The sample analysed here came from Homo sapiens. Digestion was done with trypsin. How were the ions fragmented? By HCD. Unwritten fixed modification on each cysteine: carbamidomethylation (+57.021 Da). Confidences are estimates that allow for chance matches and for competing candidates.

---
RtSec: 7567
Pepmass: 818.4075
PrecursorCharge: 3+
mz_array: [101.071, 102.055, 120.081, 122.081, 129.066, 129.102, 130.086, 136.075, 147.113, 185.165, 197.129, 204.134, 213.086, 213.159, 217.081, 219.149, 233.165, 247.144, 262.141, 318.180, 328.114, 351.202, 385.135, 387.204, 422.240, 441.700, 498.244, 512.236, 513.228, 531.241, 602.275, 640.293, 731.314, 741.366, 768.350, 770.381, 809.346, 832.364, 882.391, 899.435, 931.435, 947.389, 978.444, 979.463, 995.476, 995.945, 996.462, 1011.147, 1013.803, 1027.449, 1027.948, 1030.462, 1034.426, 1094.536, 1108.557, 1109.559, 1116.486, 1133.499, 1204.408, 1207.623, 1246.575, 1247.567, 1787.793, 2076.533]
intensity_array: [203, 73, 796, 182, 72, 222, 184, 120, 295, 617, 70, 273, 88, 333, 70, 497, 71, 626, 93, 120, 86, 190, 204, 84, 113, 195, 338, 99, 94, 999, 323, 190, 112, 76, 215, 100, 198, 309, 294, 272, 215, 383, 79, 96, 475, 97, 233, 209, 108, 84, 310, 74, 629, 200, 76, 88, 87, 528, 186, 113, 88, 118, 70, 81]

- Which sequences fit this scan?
  VIPDDLAQQNLIVSN(+0.98)TEAPGDDK
How sure: 0.99

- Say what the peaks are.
  147.113 y1 | 262.141 y2 | 531.241 y5 | 602.275 y6 | 731.314 y7 | 832.364 y8 | 947.389 y9 | 1034.426 y10 | 1133.499 y11 | 1246.575 y12 | 213.159 b2 | 1094.536 b10 | 1207.623 b11 | 129.102 y1-H2O | 130.086 y1-NH3 | 513.228 y5-H2O | 1116.486 y11-NH3 | 185.165 a2 | 328.114 internal PDD | 385.135 internal PGDD | 512.236 internal PDDLA | 640.293 internal PDDLAQ | 101.071 imm Q | 102.055 imm E

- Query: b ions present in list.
  b2, b10 and b11.

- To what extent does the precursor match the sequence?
  Computed m/z 818.4063, giving +1.5 ppm error.